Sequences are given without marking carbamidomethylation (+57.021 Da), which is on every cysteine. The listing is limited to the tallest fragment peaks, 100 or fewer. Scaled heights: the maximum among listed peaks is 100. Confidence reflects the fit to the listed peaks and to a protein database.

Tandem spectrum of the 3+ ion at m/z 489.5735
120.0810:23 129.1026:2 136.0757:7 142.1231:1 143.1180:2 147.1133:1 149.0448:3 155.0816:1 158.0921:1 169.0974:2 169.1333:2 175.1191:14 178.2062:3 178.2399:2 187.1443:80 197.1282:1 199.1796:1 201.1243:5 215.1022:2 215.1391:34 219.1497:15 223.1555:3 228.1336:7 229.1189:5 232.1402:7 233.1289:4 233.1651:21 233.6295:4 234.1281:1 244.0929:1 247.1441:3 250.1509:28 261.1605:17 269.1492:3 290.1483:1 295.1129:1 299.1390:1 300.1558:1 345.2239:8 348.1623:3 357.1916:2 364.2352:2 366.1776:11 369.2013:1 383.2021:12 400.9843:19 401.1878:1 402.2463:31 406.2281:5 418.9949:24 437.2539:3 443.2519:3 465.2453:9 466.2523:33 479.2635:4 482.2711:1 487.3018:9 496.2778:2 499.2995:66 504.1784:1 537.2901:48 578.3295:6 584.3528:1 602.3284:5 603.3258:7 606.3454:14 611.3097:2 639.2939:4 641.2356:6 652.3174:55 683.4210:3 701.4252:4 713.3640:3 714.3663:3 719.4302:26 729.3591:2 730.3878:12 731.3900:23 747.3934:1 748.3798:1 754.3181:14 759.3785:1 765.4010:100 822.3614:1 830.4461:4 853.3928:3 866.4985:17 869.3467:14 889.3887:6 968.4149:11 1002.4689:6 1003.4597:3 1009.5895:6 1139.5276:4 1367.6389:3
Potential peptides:
#1 VDLHLCDDPGLGR	secure
Molecular formula: C61H99N19O21S
Monoisotopic mass: 1465.6984 Da
Precursor mass error: +0.2 ppm
Matched intensity: 24%
Backbone bonds with an ion: 12 of 12
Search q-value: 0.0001
Precursor neutral mass: 1465.699 Da
Assignments: y1-NH3 at 158.09; y1 at 175.12; b2 at 215.10; internal-GLG at 228.13; y2 at 232.14; b4 2+ at 233.13; y5 2+ at 250.15; y3 at 345.22; internal-LHL at 364.24; internal-DLH at 366.18; y4 at 402.25; a4 at 437.25; b4 at 465.25; internal-DLHL at 479.26; y5-NH3 at 482.27; y5 at 499.30; internal-LCDD at 504.18; b5 at 578.33; y7 at 729.36; b7 at 853.39; y8 at 889.39; b8 at 968.41; y9 at 1002.47; y10 at 1139.53; y12 at 1367.64

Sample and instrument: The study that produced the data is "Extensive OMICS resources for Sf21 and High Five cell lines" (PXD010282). The study's record names Spodoptera frugiperda and Trichoplusia ni. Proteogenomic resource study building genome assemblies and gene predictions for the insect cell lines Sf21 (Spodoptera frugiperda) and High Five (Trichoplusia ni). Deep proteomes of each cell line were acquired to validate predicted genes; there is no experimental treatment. Sample conditions: strain: High Five; material: cells; extract: tryptic peptides, high pH reversed-phase prefractionated; method: MaxQuant Andromeda peak list, HCD FTMS. Cleaved with trypsin. These are deconvoluted peaks, so an ion of higher charge, the precursor included, can appear at its 1+ m/z.